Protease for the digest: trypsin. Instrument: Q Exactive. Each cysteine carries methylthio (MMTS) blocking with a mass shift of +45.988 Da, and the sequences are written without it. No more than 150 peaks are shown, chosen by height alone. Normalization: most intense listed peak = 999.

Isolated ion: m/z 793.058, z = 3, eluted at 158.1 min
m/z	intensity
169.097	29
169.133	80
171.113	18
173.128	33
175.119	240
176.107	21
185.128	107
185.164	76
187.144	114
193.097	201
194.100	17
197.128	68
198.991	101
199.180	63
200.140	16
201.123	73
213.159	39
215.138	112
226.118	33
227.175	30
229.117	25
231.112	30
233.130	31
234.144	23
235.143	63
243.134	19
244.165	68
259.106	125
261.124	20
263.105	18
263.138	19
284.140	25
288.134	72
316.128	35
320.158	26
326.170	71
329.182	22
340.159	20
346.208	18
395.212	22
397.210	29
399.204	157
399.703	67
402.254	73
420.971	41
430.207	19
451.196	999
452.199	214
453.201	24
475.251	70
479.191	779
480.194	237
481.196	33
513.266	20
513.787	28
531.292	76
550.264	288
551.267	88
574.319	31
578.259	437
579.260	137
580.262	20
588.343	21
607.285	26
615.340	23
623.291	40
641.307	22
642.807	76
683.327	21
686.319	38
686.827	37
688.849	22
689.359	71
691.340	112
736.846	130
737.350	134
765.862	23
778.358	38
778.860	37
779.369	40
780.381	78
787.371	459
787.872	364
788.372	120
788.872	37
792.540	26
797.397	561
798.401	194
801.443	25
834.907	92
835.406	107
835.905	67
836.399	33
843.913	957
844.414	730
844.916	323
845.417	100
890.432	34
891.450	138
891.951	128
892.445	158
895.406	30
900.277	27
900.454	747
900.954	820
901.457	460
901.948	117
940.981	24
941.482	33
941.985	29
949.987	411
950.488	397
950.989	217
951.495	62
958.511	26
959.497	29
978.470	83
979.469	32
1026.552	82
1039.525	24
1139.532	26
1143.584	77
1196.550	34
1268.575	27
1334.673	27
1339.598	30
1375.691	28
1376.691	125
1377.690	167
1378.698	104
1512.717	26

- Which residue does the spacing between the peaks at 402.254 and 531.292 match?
  Here the gap is 129.038, a match for glutamate (E) with its residue mass of 129.043.

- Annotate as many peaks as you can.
  175.119: y1
402.254: y3
531.292: y4
797.397: y6
399.204: y6++
607.285: y10++
642.807: y11++
686.319: y12++
736.846: y13++
787.371: y14++
843.913: y15++
900.454: y16++
949.987: y17++
259.106: b2
316.128: b3
479.191: b4
578.259: b5
691.340: b6
780.381: y6-NH3
895.406: y7-NH3
1139.532: y9-NH3
1196.550: y10-NH3
778.358: y14-H2O++
834.907: y15-H2O++
835.406: y15-NH3++
891.450: y16-H2O++
940.981: y17-H2O++
941.482: y17-NH3++
231.112: a2
288.134: a3
451.196: a4
550.264: a5
171.113: int GI
185.164: int VI-CO
187.144: int LT-CO
197.128: int LT-H2O
199.180: int IL-CO
213.159: int VI
215.138: int LT
227.175: int IL
235.143: int YV-CO
263.138: int YV
320.158: int GYV
329.182: int SAGI
399.703: y6++ iso1
452.199: a4 iso1
453.201: a4 iso2
480.194: b4 iso1
481.196: b4 iso2
551.267: a5 iso1
579.260: b5 iso1
580.262: b5 iso2
737.350: y13++ iso1
778.860: y14-H2O++ iso1
779.369: y14-H2O++ iso2
787.872: y14++ iso1
788.372: y14++ iso2
788.872: y14++ iso3
798.401: y6 iso1
835.905: y15-NH3++ iso1
836.399: y15-NH3++ iso2
844.414: y15++ iso1
844.916: y15++ iso2
845.417: y15++ iso3
891.951: y16-H2O++ iso1
900.954: y16++ iso1
901.457: y16++ iso2
941.985: y17-NH3++ iso1
950.488: y17++ iso1
950.989: y17++ iso2
951.495: y17++ iso3

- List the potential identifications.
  {"[-17.0265]-QFGYVILTTSAGIMDHEEARR": 0.99}

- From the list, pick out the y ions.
  y1, y3, y4, y6, y10, y11, y12, y13, y14, y15, y16 and y17.

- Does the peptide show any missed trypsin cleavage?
  Missed cleavage count: 1; located after R20.